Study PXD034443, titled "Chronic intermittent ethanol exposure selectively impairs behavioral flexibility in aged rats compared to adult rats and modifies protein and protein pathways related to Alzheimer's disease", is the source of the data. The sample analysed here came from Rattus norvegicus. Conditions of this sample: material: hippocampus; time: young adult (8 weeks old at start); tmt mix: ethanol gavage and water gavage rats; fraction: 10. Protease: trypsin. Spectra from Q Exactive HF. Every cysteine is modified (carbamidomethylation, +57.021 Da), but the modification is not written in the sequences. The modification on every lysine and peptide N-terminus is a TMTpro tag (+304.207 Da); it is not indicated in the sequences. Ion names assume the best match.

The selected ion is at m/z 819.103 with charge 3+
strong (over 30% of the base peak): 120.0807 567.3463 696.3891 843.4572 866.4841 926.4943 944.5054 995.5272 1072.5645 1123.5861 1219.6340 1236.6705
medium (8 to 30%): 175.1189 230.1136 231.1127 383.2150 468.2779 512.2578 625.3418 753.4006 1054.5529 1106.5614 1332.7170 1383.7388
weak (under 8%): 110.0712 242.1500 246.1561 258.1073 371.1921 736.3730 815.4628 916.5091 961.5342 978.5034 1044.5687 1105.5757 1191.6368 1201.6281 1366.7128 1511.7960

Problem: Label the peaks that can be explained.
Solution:
175.1189,y1
246.1561,y2
383.2150,y3
512.2578,y4
625.3418,y5
753.4006,y6
866.4841,y7
995.5272,y8
1123.5861,y9
1236.6705,y10
1383.7388,y11
1511.7960,y12
468.2779,b1
567.3463,b2
696.3891,b3
843.4572,b4
944.5054,b5
1072.5645,b6
1219.6340,b7
1332.7170,b8
1105.5757,b15(2+)
736.3730,y6-NH3
978.5034,y8-NH3
1106.5614,y9-NH3
1366.7128,y11-NH3
926.4943,b5-H2O
1054.5529,b6-H2O
1201.6281,b7-H2O
815.4628,a4
916.5091,a5
1044.5687,a6
1191.6368,a7
230.1136,int(TQ)
242.1500,int(LQ)
258.1073,int(QE)
371.1921,int(LQE)
110.0712,imm(H)
120.0807,imm(F)

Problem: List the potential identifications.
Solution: YVEFTQFLQELQLEHAR
Probability: 99%

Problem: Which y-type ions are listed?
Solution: y1, y2, y3, y4, y5, y6, y7, y8, y9, y10, y11 and y12.